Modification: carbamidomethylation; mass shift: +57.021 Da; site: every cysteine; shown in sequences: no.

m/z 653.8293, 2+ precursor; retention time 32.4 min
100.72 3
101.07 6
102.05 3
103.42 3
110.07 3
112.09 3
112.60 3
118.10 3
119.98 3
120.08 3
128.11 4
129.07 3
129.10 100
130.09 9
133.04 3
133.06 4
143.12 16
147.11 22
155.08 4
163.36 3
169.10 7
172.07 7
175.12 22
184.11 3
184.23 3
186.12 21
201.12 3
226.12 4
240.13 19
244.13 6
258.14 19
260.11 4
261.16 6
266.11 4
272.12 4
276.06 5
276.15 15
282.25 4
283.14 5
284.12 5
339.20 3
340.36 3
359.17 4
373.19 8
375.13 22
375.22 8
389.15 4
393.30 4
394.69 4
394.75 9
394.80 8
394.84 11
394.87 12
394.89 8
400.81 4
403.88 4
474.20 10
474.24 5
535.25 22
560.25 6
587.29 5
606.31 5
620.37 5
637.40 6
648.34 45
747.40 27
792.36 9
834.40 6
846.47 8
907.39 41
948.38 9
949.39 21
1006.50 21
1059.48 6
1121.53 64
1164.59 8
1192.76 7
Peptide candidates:
#1 GKDCVVLCVEK: 99%
Chemical formula: C54H95N15O18S2 | Calculated mass: 1305.6421 Da | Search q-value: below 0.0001 | From protein: Proteasome subunit alpha type (G4LZ69) | Residues: 39-49 | Neutral mass: 1305.644 Da
Fragment ions: y1-H2O (129.10); y9 (1121.53); y5 (648.34); y6 (747.40); y1 (147.11); y4 (535.25); int DCV (375.13); y8 (1006.50); b2 (186.12); y2-H2O (258.14); y2 (276.15); int DCVV (474.20); y1-NH3 (130.09); y7 (846.47); int VLC (373.19); y3 (375.22); b2-NH3 (169.10); b5 (560.25); b3-H2O (283.14); b3-NH3 (284.12); int CVE (389.15); int CVV (359.17); E immonium (102.05); C(cam) immonium (133.04)

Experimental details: Organism of origin: Schistosoma mansoni. Sample conditions: material: esophageal fragment of adult worm; time: adult, 45 days after mouse infection. Enzyme used for proteolysis: trypsin. The mass spectrometer was Q Exactive HF.